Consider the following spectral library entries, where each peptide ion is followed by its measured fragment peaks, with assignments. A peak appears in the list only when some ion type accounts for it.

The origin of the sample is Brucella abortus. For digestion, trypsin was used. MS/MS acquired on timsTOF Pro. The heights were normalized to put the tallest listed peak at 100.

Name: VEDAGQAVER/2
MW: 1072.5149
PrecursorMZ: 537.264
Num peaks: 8
286.1497 16 y(2)-H2O
356.1925 18 internal GQAV
403.2310 39 y(3)
474.2714 71 y(4)
659.3433 78 y(6)
845.4142 100 y(8)
956.4498 15 y(9)-H2O
974.4568 17 y(9)
Match probability: 99%

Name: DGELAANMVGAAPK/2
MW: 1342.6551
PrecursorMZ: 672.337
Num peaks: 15
284.0890 14 b(3)-H2O
302.0999 93 b(3)
315.2001 21 y(3)
386.2363 8 y(4)
415.1801 26 b(4)
443.2614 24 y(5)
468.2124 10 b(5)-H2O
486.2211 33 b(5)
539.2427 20 b(6)-H2O
542.3308 59 y(6)
787.4099 73 y(8)
858.4505 77 y(9)
929.4867 100 y(10)
1042.5691 23 y(11)
1100.5188 9 b(12)
Match probability: 99%

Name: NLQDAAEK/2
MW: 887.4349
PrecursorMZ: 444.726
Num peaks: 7
347.1915 10 y(3)
418.2308 35 y(4)
533.2562 71 y(5)
643.3008 14 y(6)-H2O
644.2932 74 y(6)-NH3
661.3165 100 y(6)
774.4066 14 y(7)
Match probability: 99%

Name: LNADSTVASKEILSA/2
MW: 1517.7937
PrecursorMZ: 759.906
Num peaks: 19
299.1739 19 b(3)
414.1979 50 b(4)
484.2024 16 b(5)-NH3
514.2846 12 y(5)-H2O
558.7828 41 b(11)²⁺
602.2806 19 b(6)
615.3207 45 b(12)²⁺
642.3751 14 y(6)-H2O
660.3970 35 y(6)
662.8585 16 b(13)-H2O²⁺
671.8624 12 b(13)²⁺
683.3298 14 b(7)-H2O
706.3708 23 b(14)-H2O²⁺
747.4235 100 y(7)
751.3964 21 parent-NH3²⁺
818.4675 61 y(8)
917.5271 28 y(9)
1116.5585 40 b(11)
1229.6487 58 b(12)
Match probability: 99%